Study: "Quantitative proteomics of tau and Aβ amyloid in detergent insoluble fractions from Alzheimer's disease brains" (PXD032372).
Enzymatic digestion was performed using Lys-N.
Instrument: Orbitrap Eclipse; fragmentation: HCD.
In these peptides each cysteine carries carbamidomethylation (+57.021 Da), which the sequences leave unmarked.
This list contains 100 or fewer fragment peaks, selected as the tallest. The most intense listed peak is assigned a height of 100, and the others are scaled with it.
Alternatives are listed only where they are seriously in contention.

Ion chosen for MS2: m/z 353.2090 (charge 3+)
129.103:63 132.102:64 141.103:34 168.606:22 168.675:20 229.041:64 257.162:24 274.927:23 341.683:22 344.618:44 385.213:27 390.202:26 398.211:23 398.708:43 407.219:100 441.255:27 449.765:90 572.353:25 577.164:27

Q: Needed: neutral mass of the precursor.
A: (m/z − 1.00728) × 3 = 1056.605 Da.

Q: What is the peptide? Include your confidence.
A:
1. KGAQTGRNLL: 99%

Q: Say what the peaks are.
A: 132.102 is y1; 257.162 is b3; 341.683 is b7-NH3(2+); 385.213 is b4; 398.211 is b8-H2O(2+); 398.708 is b8-NH3(2+); 407.219 is b8(2+); 441.255 is internal-GRNL; 572.353 is y5

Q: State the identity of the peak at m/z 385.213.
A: The peak at m/z 385.213 belongs to b4, i.e. the first 4 residues (KGAQ), charge 1+.

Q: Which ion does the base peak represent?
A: m/z 407.219, ion b8(2+), the first 8 residues (KGAQTGRN), charge 2+.

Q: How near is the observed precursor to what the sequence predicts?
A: m/z (calc) = 353.2086; error = +1.1 ppm.